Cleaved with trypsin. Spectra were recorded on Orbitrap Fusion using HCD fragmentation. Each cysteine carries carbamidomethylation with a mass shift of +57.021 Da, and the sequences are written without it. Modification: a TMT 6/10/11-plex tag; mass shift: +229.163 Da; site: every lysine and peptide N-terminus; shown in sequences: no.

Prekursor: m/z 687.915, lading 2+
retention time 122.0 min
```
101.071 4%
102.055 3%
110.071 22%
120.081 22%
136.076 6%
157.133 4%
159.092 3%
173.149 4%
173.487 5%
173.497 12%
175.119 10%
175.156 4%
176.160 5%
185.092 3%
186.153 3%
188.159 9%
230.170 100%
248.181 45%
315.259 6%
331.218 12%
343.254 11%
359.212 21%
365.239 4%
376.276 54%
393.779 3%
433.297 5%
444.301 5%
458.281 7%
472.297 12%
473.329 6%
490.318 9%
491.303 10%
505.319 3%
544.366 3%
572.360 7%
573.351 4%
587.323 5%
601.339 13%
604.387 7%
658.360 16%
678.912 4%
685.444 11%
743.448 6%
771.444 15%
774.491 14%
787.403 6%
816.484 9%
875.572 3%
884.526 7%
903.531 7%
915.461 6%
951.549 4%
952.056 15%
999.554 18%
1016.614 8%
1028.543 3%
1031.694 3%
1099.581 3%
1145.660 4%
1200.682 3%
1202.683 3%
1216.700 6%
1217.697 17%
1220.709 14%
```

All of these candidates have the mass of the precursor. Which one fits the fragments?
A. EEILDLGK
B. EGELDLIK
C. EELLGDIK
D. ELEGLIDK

D, peptide ELEGLIDK.

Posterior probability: 99%
Fragment matches:
376.276: y1 +K
491.303: y2 +D
604.387: y3 +I
774.491: y5 +GL
903.531: y6 +E
1016.614: y7 +L
359.212: b1 +E
472.297: b2 +L
601.339: b3 +E
658.360: b4 +G
771.444: b5 +L
884.526: b6 +I
999.554: b7 +D
331.218: a1
444.301: a2
743.448: a5
678.912: p-H2O 2+
102.055: imm(E)
230.170: intact tag